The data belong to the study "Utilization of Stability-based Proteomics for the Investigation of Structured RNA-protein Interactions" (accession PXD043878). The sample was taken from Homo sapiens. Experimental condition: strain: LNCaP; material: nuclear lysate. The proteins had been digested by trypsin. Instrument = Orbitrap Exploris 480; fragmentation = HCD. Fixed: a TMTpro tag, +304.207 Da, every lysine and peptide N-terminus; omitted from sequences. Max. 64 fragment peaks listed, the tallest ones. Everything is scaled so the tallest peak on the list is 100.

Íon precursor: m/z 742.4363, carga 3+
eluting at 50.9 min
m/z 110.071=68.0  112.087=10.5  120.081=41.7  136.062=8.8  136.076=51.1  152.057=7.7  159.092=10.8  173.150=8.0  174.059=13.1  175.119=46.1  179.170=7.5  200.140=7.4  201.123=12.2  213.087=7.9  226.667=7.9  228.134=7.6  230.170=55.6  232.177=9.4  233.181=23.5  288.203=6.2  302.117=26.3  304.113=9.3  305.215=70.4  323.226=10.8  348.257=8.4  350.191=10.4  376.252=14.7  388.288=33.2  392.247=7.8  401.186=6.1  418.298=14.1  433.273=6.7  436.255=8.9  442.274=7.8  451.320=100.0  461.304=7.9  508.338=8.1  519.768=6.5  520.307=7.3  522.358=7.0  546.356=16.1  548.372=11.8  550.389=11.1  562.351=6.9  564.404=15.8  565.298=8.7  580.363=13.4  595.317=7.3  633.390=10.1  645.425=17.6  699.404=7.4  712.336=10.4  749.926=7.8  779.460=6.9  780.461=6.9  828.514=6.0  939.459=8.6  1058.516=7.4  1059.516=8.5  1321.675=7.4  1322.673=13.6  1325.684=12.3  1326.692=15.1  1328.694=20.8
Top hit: AKLESMETYLK (firm)
Mods: only the fixed ones
Formula: C82[13C]21H172N16[15N]6O28S
Calculated monoisotopic mass: 2224.2959 Da
Error: -4.0 ppm
Share of listed intensity explained: 27%
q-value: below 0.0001
Fragment assignments:
y1 451.320
y2 564.404
y4 828.514
b1 376.252
b7(2+) 699.404
b8(2+) 749.926
a1 348.257
Y immonium 136.076
tag ion 305.215